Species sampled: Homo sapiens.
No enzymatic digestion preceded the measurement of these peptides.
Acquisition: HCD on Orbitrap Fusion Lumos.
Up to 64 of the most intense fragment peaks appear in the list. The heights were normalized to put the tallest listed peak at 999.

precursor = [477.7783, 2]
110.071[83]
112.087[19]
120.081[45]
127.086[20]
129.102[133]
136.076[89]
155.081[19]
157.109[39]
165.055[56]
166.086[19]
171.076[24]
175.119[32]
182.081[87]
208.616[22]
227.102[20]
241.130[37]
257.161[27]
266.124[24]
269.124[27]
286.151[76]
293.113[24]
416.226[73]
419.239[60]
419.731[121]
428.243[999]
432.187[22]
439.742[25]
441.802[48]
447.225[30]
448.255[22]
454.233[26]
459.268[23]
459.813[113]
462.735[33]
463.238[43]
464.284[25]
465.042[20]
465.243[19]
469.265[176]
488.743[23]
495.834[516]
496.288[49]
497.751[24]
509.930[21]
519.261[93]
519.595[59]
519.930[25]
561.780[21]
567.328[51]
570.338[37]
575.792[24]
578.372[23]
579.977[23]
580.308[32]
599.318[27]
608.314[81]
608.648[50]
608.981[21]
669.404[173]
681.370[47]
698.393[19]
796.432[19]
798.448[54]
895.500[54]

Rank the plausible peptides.
REPIANRV
Chance of being right: 99%

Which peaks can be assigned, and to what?
469.265: precursor-NH3^2; 669.404: y6; 286.151: b2; 419.239: b7^2; 798.448: y7; 567.328: b5; 496.288: b4; 681.370: b6; 269.124: b2-NH3; 257.161: y2-NH3; 459.268: y4; 112.087: immonium R-NH3